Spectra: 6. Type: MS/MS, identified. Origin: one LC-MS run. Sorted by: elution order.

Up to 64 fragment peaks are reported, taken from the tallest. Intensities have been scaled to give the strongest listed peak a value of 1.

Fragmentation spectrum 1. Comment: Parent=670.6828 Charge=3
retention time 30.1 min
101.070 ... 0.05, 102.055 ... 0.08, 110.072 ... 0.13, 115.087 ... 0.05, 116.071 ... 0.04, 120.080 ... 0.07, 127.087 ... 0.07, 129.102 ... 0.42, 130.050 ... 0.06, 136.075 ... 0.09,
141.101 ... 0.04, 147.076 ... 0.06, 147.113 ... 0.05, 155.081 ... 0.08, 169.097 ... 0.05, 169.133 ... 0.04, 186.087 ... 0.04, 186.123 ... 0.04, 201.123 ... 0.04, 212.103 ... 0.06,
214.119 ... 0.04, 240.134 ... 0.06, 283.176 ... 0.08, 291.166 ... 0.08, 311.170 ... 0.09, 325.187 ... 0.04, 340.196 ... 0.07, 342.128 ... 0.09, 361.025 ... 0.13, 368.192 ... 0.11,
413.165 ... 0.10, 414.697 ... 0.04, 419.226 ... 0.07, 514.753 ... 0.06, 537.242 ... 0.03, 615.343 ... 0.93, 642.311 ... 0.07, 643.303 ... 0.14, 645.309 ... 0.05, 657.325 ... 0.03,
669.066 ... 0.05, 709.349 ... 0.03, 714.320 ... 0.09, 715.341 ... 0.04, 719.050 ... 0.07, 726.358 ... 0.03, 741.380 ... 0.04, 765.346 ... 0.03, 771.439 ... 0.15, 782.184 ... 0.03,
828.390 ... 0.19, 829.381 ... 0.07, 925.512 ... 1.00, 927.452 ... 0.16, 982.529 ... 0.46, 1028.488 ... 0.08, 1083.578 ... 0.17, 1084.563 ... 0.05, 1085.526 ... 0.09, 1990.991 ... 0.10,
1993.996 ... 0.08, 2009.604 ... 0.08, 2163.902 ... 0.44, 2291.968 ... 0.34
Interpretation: GEKGAEAANVTGPGGVPVQGSK
Reliability: 0.90
Runners-up: none
Peak assignments: 147.113 -> y1 | 291.166 -> y3 | 419.226 -> y4 | 615.343 -> y6 | 771.439 -> y8 | 925.512 -> y10 | 982.529 -> y11 | 1083.578 -> y12 | 643.303 -> b7 | 828.390 -> b9 | 414.697 -> b9²⁺ | 927.452 -> b10 | 1028.488 -> b11 | 514.753 -> b11²⁺ | 1085.526 -> b12 | 129.102 -> y1-H2O | 127.087 -> internal GP-CO | 155.081 -> internal GP | 186.087 -> internal AN | 186.123 -> internal KG | 201.123 -> internal VT | 212.103 -> internal GPG | 214.119 -> internal NV | 311.170 -> internal PGGV | 325.187 -> internal PVQ | 101.070 -> imm Q | 102.055 -> imm E

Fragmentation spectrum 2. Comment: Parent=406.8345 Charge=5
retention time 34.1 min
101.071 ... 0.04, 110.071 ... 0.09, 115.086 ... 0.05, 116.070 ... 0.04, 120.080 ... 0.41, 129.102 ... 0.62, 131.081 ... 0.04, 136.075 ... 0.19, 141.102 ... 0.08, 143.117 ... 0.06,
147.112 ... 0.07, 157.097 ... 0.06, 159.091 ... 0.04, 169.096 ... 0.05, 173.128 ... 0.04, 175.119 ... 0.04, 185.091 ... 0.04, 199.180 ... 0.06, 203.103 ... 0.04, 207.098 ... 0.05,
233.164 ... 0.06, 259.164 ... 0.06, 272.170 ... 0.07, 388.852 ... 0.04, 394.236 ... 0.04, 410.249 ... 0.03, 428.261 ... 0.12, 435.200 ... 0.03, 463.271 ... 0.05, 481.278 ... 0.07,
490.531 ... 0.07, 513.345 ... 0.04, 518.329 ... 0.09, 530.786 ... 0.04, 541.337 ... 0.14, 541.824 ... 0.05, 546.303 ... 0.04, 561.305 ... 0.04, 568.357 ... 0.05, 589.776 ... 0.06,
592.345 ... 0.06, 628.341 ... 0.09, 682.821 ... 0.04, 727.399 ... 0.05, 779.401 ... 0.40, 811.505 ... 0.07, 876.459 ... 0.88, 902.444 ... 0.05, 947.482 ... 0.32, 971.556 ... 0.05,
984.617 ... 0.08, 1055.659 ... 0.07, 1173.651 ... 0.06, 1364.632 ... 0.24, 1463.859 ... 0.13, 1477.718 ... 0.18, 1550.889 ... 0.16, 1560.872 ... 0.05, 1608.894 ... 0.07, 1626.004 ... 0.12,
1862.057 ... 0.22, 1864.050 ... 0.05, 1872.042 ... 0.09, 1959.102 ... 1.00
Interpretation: APSTMKIKIIAPPERKYS
Reliability: 0.90
Runners-up: none
Peak assignments: 779.401 -> y6 | 876.459 -> y7 | 947.482 -> y8 | 530.786 -> y9²⁺ | 1173.651 -> y10 | 592.345 -> y15³⁺ | 1862.057 -> y16 | 1959.102 -> y17 | 169.096 -> b2 | 971.556 -> y17-NH3²⁺ | 141.102 -> a2 | 157.097 -> internal PS-CO | 185.091 -> internal PS | 136.075 -> imm Y

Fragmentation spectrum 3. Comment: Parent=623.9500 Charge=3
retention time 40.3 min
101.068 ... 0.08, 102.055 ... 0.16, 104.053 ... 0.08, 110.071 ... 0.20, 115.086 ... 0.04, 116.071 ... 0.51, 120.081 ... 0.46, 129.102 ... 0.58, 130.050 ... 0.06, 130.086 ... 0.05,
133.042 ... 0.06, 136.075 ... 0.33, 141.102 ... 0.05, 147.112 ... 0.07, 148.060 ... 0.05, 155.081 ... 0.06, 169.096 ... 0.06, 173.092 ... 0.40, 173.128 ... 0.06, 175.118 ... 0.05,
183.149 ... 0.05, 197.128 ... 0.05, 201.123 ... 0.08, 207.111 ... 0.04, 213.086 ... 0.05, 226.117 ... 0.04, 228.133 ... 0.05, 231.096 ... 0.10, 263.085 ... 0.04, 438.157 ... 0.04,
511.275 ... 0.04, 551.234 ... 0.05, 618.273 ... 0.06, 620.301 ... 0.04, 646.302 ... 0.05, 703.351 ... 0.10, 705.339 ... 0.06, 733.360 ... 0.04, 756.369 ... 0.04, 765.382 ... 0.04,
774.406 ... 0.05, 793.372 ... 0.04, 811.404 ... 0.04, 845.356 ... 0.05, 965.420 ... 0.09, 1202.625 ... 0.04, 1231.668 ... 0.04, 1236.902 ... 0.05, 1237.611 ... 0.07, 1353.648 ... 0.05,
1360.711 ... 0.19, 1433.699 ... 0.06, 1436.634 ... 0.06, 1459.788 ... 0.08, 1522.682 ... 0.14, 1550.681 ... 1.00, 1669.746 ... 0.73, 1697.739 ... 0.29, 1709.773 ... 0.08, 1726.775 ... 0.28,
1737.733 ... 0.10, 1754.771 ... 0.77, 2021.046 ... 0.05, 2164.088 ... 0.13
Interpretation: GRGGNFGFGDSRGGGGNFGP
Reliability: 0.90
Runners-up: none
Peak assignments: 116.071 -> y1 | 173.092 -> y2 | 646.302 -> b7 | 793.372 -> b8 | 965.420 -> b10 | 1436.634 -> b16 | 1550.681 -> b17 | 1697.739 -> b18 | 1754.771 -> b19 | 155.081 -> y2-H2O | 1737.733 -> b19-NH3 | 765.382 -> a8 | 1522.682 -> a17 | 1669.746 -> a18 | 1726.775 -> a19 | 618.273 -> p-NH3³⁺ | 120.081 -> imm F

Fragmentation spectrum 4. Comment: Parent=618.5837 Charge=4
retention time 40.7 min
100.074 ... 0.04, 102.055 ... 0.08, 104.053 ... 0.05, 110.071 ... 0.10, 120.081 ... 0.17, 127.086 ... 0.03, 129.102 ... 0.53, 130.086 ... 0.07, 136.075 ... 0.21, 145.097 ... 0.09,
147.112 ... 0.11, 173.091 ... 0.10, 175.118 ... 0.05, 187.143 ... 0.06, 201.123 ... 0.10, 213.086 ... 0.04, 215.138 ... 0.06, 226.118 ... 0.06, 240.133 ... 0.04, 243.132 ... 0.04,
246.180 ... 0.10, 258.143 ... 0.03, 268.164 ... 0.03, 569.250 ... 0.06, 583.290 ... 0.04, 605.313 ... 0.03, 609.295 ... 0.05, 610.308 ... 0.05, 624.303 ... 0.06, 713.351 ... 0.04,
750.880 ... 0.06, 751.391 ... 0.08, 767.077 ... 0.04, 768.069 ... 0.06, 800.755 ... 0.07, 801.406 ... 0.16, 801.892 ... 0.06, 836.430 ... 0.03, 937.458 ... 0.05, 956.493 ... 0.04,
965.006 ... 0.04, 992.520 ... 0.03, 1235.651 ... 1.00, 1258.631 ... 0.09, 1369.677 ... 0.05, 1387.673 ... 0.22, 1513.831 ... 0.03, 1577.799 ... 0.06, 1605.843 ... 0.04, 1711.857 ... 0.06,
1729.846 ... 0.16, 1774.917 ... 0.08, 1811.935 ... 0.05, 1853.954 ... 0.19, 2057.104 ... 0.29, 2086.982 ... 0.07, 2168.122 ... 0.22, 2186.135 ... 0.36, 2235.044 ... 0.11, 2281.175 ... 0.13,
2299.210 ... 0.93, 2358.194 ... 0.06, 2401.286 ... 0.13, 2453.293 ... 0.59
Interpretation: ATLEKAKQTLENERGELANEVK
Reliability: 0.99
Runners-up: none
Peak assignments: 147.112 -> y1 | 246.180 -> y2 | 1258.631 -> y11 | 1387.673 -> y12 | 750.880 -> y13²⁺ | 801.406 -> y14²⁺ | 1729.846 -> y15 | 965.006 -> y17²⁺ | 2057.104 -> y18 | 2186.135 -> y19 | 2299.210 -> y20 | 767.077 -> y20³⁺ | 800.755 -> y21³⁺ | 173.091 -> b2 | 956.493 -> b17²⁺ | 129.102 -> y1-H2O | 130.086 -> y1-NH3 | 1369.677 -> y12-H2O | 1711.857 -> y15-H2O | 2168.122 -> y19-H2O | 2281.175 -> y20-H2O | 268.164 -> b3-H2O | 145.097 -> a2 | 187.143 -> internal TL-CO | 215.138 -> internal TL | 240.133 -> internal EK-H2O | 243.132 -> internal LE | 258.143 -> internal EK | 102.055 -> imm E

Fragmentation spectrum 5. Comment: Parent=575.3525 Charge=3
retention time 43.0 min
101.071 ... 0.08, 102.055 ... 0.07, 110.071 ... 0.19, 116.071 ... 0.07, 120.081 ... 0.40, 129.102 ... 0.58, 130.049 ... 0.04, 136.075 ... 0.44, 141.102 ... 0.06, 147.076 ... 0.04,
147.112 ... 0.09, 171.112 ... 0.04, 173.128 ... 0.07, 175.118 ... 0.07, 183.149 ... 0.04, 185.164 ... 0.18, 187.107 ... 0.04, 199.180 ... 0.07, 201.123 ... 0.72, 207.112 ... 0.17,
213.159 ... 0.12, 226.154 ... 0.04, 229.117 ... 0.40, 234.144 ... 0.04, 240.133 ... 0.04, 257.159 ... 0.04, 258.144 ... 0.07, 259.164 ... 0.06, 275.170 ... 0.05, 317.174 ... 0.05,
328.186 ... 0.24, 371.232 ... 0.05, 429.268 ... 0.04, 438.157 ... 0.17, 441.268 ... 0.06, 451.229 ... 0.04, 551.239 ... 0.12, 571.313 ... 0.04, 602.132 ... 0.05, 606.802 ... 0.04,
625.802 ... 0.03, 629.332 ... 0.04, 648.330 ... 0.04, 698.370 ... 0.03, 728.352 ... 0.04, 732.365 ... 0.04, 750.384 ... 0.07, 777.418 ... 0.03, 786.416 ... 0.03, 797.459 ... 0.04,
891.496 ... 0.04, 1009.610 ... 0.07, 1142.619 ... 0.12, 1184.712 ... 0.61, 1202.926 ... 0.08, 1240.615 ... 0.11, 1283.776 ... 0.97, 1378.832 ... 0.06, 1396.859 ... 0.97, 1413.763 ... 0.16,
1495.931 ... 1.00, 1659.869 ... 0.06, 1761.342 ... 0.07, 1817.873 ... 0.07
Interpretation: DIVLVGGSTRIPKIQK
Reliability: 0.90
Runners-up: none
Peak assignments: 147.112 -> y1 | 275.170 -> y2 | 1184.712 -> y11 | 1283.776 -> y12 | 1396.859 -> y13 | 1495.931 -> y14 | 229.117 -> b2 | 328.186 -> b3 | 441.268 -> b4 | 129.102 -> y1-H2O | 257.159 -> y2-H2O | 258.144 -> y2-NH3 | 371.232 -> y3-NH3 | 201.123 -> a2 | 185.164 -> internal IV-CO | 213.159 -> internal IV | 226.154 -> internal PK | 101.071 -> imm Q

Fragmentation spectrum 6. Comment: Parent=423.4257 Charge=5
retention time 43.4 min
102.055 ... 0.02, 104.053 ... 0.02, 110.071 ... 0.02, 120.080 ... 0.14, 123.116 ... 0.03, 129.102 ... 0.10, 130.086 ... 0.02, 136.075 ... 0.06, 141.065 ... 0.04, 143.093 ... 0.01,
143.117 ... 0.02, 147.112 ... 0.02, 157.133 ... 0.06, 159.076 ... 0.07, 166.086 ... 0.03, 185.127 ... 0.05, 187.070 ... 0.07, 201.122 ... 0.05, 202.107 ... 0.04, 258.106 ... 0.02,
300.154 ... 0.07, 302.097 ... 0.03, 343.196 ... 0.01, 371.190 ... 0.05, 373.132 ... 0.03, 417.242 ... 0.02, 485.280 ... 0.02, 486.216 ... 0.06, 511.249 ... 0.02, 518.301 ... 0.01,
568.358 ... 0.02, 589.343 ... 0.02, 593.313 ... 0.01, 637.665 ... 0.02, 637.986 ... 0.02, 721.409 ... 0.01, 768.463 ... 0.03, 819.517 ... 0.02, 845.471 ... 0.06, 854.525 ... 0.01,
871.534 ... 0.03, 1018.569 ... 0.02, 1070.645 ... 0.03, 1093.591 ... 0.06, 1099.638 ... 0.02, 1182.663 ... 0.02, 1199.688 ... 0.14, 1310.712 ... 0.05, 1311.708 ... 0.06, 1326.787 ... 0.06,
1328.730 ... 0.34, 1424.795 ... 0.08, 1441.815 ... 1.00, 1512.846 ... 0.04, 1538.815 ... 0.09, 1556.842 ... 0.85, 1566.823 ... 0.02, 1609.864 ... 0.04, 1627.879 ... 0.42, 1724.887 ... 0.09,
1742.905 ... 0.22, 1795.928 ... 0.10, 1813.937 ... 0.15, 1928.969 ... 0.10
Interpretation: LADADADLEERLKNLRRD
Reliability: 0.99
Runners-up: none
Peak assignments: 1070.645 -> y8 | 1199.688 -> y9 | 1328.730 -> y10 | 1441.815 -> y11 | 721.409 -> y11²⁺ | 1556.842 -> y12 | 1627.879 -> y13 | 1742.905 -> y14 | 1813.937 -> y15 | 1928.969 -> y16 | 185.127 -> b2 | 300.154 -> b3 | 371.190 -> b4 | 486.216 -> b5 | 1182.663 -> y9-NH3 | 1310.712 -> y10-H2O | 1311.708 -> y10-NH3 | 1424.795 -> y11-NH3 | 1609.864 -> y13-H2O | 1724.887 -> y14-H2O | 1795.928 -> y15-H2O | 157.133 -> a2 | 343.196 -> a4 | 159.076 -> internal AD-CO | 187.070 -> internal AD | 258.106 -> internal ADA | 302.097 -> internal DAD | 373.132 -> internal ADAD | 102.055 -> imm E

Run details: Sample from Mus musculus. A protease was not used on the sample before the peptides were measured. The mass spectrometer used for acquisition was Q Exactive.